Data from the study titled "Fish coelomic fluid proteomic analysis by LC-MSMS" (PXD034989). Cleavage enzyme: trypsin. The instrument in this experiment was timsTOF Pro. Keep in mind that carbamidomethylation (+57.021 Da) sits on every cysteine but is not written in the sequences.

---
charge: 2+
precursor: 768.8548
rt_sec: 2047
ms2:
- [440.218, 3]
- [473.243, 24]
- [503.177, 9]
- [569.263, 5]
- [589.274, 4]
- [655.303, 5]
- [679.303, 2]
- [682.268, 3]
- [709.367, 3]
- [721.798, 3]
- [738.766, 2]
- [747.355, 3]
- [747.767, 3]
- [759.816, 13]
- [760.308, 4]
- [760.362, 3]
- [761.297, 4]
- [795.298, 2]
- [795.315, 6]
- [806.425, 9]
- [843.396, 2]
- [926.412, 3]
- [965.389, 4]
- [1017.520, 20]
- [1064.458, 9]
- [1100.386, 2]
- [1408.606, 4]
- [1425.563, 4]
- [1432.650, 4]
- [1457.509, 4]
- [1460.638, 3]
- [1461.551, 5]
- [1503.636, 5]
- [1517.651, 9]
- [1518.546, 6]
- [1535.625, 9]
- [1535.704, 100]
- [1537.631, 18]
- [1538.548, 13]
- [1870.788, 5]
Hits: {"DIMCPNPHVPGGSR": 0.90}
PTMs: only the fixed ones
Formula: C63H101N21O20S2
Mass error: -1.5 ppm
Backbone bonds with an ion: 6 of 13
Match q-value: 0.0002
Measured neutral mass: 1535.695 Da
Order not fixed by the main ion series: D1-M3, P5-N6, P10-R14
Peak labels:
ion	m/z
y5	473.243
y10	1017.520
b9	1064.458
y8	806.425
b8	965.389
y11^2	589.274
y7	709.367